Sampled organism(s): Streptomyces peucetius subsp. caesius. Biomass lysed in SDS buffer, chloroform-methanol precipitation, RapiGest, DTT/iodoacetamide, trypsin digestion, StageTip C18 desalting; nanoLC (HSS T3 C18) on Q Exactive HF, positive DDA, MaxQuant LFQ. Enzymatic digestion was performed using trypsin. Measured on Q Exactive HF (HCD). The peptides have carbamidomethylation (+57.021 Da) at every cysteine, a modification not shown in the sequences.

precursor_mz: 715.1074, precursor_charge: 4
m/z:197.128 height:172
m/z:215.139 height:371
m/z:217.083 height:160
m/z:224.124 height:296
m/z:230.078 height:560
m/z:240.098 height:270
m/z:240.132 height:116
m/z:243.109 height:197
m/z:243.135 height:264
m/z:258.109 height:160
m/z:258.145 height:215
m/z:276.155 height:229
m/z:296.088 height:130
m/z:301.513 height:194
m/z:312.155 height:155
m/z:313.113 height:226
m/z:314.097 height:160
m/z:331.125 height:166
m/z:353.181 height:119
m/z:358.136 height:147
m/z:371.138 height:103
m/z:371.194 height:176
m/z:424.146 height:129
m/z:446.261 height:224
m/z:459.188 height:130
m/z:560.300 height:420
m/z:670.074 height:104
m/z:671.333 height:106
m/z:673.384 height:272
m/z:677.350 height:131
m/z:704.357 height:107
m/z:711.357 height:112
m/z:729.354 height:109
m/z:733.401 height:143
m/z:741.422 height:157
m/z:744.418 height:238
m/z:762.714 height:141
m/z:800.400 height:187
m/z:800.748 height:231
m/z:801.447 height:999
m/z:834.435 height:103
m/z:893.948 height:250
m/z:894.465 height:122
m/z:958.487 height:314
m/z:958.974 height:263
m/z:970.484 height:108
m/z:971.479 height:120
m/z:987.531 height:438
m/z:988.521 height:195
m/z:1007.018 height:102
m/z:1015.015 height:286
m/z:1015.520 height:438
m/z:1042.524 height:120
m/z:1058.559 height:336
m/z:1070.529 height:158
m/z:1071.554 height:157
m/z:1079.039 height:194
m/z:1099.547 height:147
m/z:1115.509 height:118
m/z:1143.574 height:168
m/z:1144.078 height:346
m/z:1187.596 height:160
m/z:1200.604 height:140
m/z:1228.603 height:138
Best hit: GANDTLEQLEEARDKEAWGAINGLEK (0.99)
Theoretical neutral mass: 2856.3890 Da | Matched intensity: 69% | Bond coverage: 17 of 25 | Neutral mass: 2856.400 Da
Fragment annotation:
y2 276.155
y4 446.261
y5 560.300
y6 673.384
y7 744.418
y8 801.447
y9 987.531
y10 1058.559
y11 1187.596
y16++ 893.948
y17++ 958.487
y18++ 1015.015
y19++ 1079.039
y20++ 1143.574
y20+++ 762.714
y21+++ 800.400
b3 243.109
b4 358.136
b5 459.188
y2-H2O 258.145
y9-NH3 970.484
y19-NH3++ 1070.529
int(TL-H2O) 197.128
int(TL) 215.139
int(DT) 217.083
int(ND) 230.078
int(EQ-H2O) 240.098
int(LE) 243.135
int(EQ) 258.109
int(NDT-H2O) 313.113
int(NDT) 331.125
int(LEQ-H2O) 353.181
int(LEQ) 371.194
y18++ isotope 1015.520
y20++ isotope 1144.078